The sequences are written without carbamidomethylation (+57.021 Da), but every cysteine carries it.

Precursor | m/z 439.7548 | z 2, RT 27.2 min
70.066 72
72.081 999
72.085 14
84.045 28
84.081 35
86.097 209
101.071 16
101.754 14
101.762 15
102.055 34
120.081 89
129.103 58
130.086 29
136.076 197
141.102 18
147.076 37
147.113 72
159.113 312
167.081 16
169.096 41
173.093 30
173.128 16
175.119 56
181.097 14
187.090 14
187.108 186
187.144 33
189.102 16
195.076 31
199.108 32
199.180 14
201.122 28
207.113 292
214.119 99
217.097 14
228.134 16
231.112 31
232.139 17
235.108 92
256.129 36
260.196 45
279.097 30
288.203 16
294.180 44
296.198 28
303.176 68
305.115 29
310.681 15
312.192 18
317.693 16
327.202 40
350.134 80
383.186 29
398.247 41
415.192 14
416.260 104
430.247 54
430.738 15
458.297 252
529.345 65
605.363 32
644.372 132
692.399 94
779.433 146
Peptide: VSSFPTIK
How sure: firm
Runners-up: nothing close
PTMs: none; Calculated mass: 877.4909 Da; Precursor mass error: +4.7 ppm; Share of listed intensity explained: 67%; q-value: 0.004; Precursor neutral mass: 877.495 Da
Fragment matches: immonium P = 70.066 | immonium V = 72.081 | immonium K-NH3 = 84.081 | immonium L/I = 86.097 | immonium F = 120.081 | y1-H2O+ = 129.103 | y1-NH3+ = 130.086 | y1+ = 147.113 | a2+ = 159.113 | b2-H2O+ = 169.096 | int(PT-H2O) = 181.097 | b2+ = 187.108 | int(PT) = 199.108 | int(SF-CO) = 207.113 | int(SF-H2O) = 217.097 | int(SF) = 235.108 | b3-H2O+ = 256.129 | y2+ = 260.196 | y5-H2O++ = 294.180 | int(PTI) = 312.192 | y4+ = 458.297 | y5+ = 605.363 | y6+ = 692.399 | y7+ = 779.433

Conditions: Sample organism: Psylliodes chrysocephalus. The sample: material: whole body, adult females (pool of 4). The digestion used trypsin. Acquired on Q Exactive with HCD.